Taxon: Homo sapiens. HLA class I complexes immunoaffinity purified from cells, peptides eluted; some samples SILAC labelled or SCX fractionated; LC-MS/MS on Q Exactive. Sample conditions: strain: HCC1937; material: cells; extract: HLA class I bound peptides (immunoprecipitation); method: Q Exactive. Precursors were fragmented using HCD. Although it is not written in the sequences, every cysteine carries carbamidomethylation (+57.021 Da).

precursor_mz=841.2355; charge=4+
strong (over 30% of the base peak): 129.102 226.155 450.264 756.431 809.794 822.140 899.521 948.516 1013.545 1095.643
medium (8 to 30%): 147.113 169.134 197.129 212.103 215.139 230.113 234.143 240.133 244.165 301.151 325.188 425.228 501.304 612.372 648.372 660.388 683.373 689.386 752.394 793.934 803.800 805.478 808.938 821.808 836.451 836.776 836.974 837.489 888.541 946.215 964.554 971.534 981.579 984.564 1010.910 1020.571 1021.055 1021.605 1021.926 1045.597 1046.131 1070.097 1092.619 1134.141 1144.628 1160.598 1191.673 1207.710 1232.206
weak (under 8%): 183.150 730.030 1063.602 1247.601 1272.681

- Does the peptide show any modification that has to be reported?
  No, none to report.

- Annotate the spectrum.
  147.11  y1 +K
234.14  y2 +S
501.30  y5 +PAV
689.39  y7 +TS
899.52  y9 +PI
450.26  y9^2+
1095.64  y11 +PV
612.37  y12^2+ +K
888.54  y17^2+
981.58  y19^2+ +GE
1207.71  y23^2+
805.48  y23^3+
946.22  y27^3+
230.11  b3 +ASA
301.15  b4 +A
752.39  b8
425.23  b9^2+ +P
948.52  b10 +V
1144.63  b12 +PV
1272.68  b13 +Q
793.93  b16^2+ +KGE
1020.57  b20^2+
1070.10  b21^2+ +V
1134.14  b22^2+ +K
756.43  b22^3+
1232.21  b24^2+ +PV
821.81  b24^3+
129.10  y1-H2O
212.10  b3-H2O
836.97  parent-NH3^4+
169.13  int. PV-CO
197.13  int. PV
215.14  int. IT
226.16  int. PK
240.13  int. AAP
325.19  int. PVQ
648.37  int. PKPEPV
822.14  b24^3+ iso1

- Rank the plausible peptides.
  ASAAPKPEPVPVQKGEPKEVVKPVPITSPAVSK (prob. 0.99)

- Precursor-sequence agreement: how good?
  The deviation from the calculated m/z of 841.2328 is +3.2 ppm.

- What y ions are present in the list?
  y1, y2, y5, y7, y9, y11, y12, y17, y19, y23 and y27.

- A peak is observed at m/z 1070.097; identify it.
  The peak at m/z 1070.097 is assigned to b21^2+, which represents the first 21 residues (ASAAPKPEPVPVQKGEPKEVV), charge 2+.